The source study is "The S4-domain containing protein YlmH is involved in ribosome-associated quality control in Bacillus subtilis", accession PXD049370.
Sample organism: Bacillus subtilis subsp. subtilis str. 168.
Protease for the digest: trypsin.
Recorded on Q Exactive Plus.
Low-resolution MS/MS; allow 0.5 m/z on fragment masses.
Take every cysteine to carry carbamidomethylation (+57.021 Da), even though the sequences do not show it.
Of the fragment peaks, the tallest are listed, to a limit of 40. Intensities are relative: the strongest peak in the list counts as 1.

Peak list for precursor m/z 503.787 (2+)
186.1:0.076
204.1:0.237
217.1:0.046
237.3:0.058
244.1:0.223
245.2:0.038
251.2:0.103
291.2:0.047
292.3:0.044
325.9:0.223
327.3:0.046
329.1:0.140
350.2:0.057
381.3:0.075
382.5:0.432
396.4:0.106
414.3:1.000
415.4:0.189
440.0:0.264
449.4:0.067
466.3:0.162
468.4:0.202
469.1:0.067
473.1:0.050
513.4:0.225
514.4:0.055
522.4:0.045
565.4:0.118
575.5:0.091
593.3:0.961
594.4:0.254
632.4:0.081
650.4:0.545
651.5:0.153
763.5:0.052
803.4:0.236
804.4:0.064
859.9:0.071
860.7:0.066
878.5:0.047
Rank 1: AGN[+0.9840]IHVPIGK [very high]
Calculated mass: 1005.5607 Da; Explained intensity: 83%; Bonds covered: 7 of 9; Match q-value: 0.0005; Protein's organism: Bacillus subtilis
Peak labels:
186.1 y2-18
204.1 y2
244.1 b3
325.9 y6^2+
382.5 y7^2+
414.3 y4
415.4 y4 M+1
440.0 y8^2+
466.3 a5
468.4 y9^2+
513.4 y5
514.4 y5 M+1
565.4 a6
593.3 b6
594.4 b6 M+1
632.4 y6-18
650.4 y6
651.5 y6 M+1
763.5 y7
803.4 b8
804.4 b8 M+1
878.5 y8